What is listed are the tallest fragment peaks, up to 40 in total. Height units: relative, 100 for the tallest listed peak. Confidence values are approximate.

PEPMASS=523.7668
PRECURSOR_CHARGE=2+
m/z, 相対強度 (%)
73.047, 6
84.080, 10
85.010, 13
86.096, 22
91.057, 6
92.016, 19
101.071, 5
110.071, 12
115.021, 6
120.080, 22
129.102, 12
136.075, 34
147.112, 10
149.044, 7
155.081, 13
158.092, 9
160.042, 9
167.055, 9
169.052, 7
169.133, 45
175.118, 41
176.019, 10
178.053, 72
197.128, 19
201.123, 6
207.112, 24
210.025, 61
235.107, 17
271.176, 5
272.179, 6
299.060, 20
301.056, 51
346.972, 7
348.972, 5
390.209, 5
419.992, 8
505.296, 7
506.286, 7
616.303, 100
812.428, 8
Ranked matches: {"YAPVPETNR": "95%"}
Theoretical neutral mass: 1045.5193 Da; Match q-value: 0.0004; Termini: one end was not made by the enzyme; Residues whose order the peaks leave open: Y1-A2, P3-V4, P5-E6, T7-N8
Identified fragments: 136.075 -> imm Y | 158.092 -> y(1)-NH3 | 175.118 -> y(1) | 207.112 -> a(2) | 235.107 -> b(2) | 390.209 -> y(3) | 616.303 -> y(5) | 812.428 -> y(7)

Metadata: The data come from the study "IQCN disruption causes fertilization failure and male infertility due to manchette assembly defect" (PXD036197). Species: Mus musculus. Conditions of this sample: strain: C57BL/6J; material: testis; time: 8 weeks of age; extract: calmodulin immunoprecipitation eluate. Digest: trypsin. Which instrument? Q Exactive HF. Fragment peaks have been charge-reduced to 1+ wherever their charge could be determined.